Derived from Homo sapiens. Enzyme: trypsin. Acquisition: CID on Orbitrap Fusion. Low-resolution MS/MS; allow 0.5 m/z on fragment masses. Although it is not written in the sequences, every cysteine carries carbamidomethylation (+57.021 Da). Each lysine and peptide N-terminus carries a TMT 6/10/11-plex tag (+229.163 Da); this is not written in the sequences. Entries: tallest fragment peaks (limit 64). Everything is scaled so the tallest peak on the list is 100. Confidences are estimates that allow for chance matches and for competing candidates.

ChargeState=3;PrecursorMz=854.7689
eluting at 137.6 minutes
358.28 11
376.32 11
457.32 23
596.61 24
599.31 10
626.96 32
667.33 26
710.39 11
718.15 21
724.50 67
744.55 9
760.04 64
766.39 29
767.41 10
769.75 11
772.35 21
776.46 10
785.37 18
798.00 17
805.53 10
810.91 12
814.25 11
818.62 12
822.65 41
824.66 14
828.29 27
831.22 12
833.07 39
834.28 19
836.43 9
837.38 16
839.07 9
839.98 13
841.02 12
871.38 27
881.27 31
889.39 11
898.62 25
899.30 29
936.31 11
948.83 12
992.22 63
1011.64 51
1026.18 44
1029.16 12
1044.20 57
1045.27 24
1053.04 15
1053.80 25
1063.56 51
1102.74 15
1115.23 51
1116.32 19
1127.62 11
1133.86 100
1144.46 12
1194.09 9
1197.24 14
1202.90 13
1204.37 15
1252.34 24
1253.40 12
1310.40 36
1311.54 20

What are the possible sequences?
* QVPGSSPEWLHAYDVCMK 99%

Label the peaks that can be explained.
376.32 (y1) | 457.32 (b2) | 599.31 (b9^2) | 626.96 (y8^2) | 667.33 (y3) | 724.50 (b11^2) | 760.04 (b12^2) | 766.39 (y4) | 767.41 (y4 isotope) | 776.46 (y10^2) | 785.37 (b6) | 881.27 (y5) | 889.39 (y12^2) | 899.30 (b14^2) | 948.83 (b15^2) | 1044.20 (y6) | 1045.27 (y6 isotope) | 1053.80 (y16^2) | 1102.74 (y17^2) | 1115.23 (y7) | 1116.32 (y7 isotope) | 1252.34 (y8) | 1253.40 (y8 isotope) | 1310.40 (b10) | 1311.54 (b10 isotope)

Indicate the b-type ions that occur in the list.
b2, b6, b9, b10, b11, b12, b14 and b15.

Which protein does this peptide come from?
NBAS subunit of NRZ tethering complex (NBAS, A2RRP1), residues 1865 to 1882.